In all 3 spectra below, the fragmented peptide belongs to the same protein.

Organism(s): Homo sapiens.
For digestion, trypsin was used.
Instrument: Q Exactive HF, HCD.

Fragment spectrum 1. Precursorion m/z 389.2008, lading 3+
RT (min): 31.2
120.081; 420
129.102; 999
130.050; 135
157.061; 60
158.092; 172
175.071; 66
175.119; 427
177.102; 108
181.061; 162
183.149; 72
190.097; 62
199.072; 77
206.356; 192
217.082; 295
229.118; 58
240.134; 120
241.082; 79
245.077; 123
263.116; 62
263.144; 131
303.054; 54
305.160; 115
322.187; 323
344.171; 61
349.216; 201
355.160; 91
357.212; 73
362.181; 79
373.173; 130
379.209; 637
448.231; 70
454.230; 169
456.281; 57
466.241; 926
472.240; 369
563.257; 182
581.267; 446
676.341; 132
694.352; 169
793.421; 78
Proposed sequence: DEKVLDSGFR - almost certain, 99%
Marked peaks: y1 +R (175.119); y2 +F (322.187); y3 +G (379.209); y4 +S (466.241); y5 +D (581.267); y6 +L (694.352); y7 +V (793.421); b2 +DE (245.077); b3 +K (373.173); b4 +V (472.240); y1-NH3 (158.092); y2-NH3 (305.160); y3-NH3 (362.181); y4-H2O (448.231); y5-H2O (563.257); y6-H2O (676.341); b3-H2O (355.160); b4-H2O (454.230); a2 (217.082); int(LD) (229.118); int(EKV) (357.212); int(KVLD) (456.281); imm. F (120.081)

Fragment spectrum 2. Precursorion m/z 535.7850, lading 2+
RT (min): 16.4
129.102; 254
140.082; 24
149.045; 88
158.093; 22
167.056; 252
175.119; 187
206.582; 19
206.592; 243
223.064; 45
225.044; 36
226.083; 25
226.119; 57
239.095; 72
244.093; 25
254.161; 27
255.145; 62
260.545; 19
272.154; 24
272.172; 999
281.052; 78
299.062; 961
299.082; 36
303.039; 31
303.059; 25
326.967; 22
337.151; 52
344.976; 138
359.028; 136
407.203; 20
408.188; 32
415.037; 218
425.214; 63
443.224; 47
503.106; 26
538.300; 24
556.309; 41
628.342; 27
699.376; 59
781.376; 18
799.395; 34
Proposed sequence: ENKAIQDPR - almost certain, 99%
Marked peaks: y1 +R (175.119); y2 +P (272.172); y5 +IQD (628.342); y6 +A (699.376); b2 +EN (244.093); b4 +KA (443.224); b5 +I (556.309); b7 +QD (799.395); y1-NH3 (158.093); y2-H2O (254.161); y2-NH3 (255.145); b2-H2O (226.083); b4-H2O (425.214); b5-H2O (538.300)

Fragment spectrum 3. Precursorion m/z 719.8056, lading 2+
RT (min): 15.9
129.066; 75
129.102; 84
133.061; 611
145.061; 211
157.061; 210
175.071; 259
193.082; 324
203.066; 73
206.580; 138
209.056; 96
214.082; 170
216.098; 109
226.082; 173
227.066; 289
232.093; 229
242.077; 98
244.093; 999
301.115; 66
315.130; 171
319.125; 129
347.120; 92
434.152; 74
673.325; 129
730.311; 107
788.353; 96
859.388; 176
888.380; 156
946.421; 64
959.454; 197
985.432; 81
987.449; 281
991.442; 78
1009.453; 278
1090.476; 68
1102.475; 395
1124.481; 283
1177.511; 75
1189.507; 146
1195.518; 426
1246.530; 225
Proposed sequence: DQADGSRASVDSGSS - almost certain, 99%
Marked peaks: y2 +SS (193.082); y11 (1009.453); y12 +D (1124.481); y13 +A (1195.518); b2 +DQ (244.093); b3 +A (315.130); b7 (730.311); b9 +AS (888.380); b10 +V (987.449); b11 +D (1102.475); b12 +S (1189.507); b13 +G (1246.530); y2-H2O (175.071); y3-H2O (232.093); y4-H2O (319.125); y5-H2O (434.152); y11-H2O (991.442); y13-H2O (1177.511); b2-H2O (226.082); b2-NH3 (227.066); a2 (216.098); a10 (959.454); int(GS) (145.061); int(DS) (203.066); int(DSGS) (347.120)

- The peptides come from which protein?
  Polymeric immunoglobulin receptor (PIGR, P01833).

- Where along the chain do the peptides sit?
  DEKVLDSGFR (583-592), ENKAIQDPR (595-603), DQADGSRASVDSGSS (616-630).

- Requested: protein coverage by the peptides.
  4% (34 of 764 residues).